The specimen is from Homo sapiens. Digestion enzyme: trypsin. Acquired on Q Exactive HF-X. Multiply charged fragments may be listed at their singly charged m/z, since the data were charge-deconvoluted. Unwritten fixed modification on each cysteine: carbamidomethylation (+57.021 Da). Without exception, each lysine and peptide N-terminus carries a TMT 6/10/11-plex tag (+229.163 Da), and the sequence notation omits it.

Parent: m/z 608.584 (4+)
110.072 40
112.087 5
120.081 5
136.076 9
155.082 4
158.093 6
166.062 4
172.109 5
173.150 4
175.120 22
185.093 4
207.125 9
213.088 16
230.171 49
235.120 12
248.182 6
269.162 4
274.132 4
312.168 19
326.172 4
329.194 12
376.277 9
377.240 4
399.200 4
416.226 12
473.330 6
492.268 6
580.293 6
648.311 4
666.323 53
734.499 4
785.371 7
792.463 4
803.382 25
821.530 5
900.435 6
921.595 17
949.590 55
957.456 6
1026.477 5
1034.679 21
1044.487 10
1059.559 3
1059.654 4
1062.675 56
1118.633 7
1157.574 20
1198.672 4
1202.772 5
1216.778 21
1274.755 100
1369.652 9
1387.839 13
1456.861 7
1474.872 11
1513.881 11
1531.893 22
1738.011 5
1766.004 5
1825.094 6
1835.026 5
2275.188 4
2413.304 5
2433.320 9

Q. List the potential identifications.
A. FKSQLPDLSGPHSYSPGR - very strong, 99%

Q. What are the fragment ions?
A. 110.072 -> H immonium | 112.087 -> R-NH3 immonium | 120.081 -> F immonium | 136.076 -> Y immonium | 155.082 -> internal-GP | 158.093 -> y(1)-NH3 | 175.120 -> y(1) | 185.093 -> internal-SP | 207.125 -> internal-PH-CO | 213.088 -> internal-PD | 230.171 -> intact tag | 235.120 -> internal-PH | 312.168 -> y(3)-NH3 | 326.172 -> internal-LPD | 329.194 -> y(3) | 377.240 -> b(1) | 399.200 -> y(4)-NH3 | 416.226 -> y(4) | 648.311 -> y(6)-H2O | 666.323 -> y(6) | 734.499 -> b(2) | 785.371 -> y(7)-H2O | 803.382 -> y(7) | 821.530 -> b(3) | 900.435 -> y(8) | 921.595 -> a(4) | 949.590 -> b(4) | 957.456 -> y(9) | 1026.477 -> y(10)-H2O | 1034.679 -> a(5) | 1044.487 -> y(10) | 1062.675 -> b(5) | 1157.574 -> y(11) | 1274.755 -> b(7) | 1369.652 -> y(13) | 1387.839 -> b(8) | 1456.861 -> b(9)-H2O | 1474.872 -> b(9) | 1513.881 -> b(10)-H2O | 1531.893 -> b(10) | 1738.011 -> a(12) | 1766.004 -> b(12) | 1835.026 -> b(13)-H2O